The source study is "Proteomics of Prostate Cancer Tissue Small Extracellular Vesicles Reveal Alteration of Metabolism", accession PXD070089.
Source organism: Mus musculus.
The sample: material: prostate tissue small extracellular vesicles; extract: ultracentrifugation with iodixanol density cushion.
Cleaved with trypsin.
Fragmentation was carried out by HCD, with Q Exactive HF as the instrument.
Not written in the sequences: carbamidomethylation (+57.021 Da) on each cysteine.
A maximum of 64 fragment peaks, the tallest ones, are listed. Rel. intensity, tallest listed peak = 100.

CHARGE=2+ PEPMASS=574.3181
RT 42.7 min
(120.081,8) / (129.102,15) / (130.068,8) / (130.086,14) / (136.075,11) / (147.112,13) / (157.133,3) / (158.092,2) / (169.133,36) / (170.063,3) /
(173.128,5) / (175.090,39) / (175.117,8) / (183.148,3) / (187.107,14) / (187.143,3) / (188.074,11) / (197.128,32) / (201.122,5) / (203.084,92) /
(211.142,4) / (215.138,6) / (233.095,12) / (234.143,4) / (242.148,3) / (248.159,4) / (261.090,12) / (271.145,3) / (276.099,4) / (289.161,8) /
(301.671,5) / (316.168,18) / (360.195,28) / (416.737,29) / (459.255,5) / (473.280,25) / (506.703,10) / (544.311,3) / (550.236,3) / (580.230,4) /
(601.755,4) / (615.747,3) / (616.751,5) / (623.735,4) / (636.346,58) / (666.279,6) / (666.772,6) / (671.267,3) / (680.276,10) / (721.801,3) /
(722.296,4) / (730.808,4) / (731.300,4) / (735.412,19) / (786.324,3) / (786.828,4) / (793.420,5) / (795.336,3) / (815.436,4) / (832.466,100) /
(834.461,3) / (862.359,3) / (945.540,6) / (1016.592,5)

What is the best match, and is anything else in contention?
- MALKQISSNR - highly likely

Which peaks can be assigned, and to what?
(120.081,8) n/a / (129.102,15) n/a / (130.068,8) n/a / (130.086,14) n/a / (136.075,11) n/a / (147.112,13) n/a / (157.133,3) n/a / (158.092,2) y1-NH3 / (169.133,36) n/a / (170.063,3) n/a /
(173.128,5) int(IS-CO) / (175.090,39) a2 / (175.117,8) y1 / (183.148,3) n/a / (187.107,14) n/a / (187.143,3) n/a / (188.074,11) n/a / (197.128,32) n/a / (201.122,5) int(IS) / (203.084,92) b2 /
(211.142,4) n/a / (215.138,6) n/a / (233.095,12) n/a / (234.143,4) n/a / (242.148,3) int(QI) / (248.159,4) n/a / (261.090,12) n/a / (271.145,3) n/a / (276.099,4) n/a / (289.161,8) y2 /
(301.671,5) n/a / (316.168,18) b3 / (360.195,28) n/a / (416.737,29) y7²⁺ / (459.255,5) n/a / (473.280,25) y8²⁺ / (506.703,10) n/a / (544.311,3) n/a / (550.236,3) n/a / (580.230,4) n/a /
(601.755,4) n/a / (615.747,3) n/a / (616.751,5) n/a / (623.735,4) n/a / (636.346,58) n/a / (666.279,6) n/a / (666.772,6) n/a / (671.267,3) n/a / (680.276,10) n/a / (721.801,3) n/a /
(722.296,4) n/a / (730.808,4) n/a / (731.300,4) n/a / (735.412,19) n/a / (786.324,3) n/a / (786.828,4) n/a / (793.420,5) n/a / (795.336,3) n/a / (815.436,4) y7-NH3 / (832.466,100) y7 /
(834.461,3) n/a / (862.359,3) n/a / (945.540,6) y8 / (1016.592,5) y9

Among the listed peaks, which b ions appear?
b2 and b3.

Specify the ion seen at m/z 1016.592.
That peak, m/z 1016.592, is y9: the last 9 residues (ALKQISSNR), charge 1+.

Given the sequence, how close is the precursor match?
Calc. m/z 574.3162, error +3.2 ppm.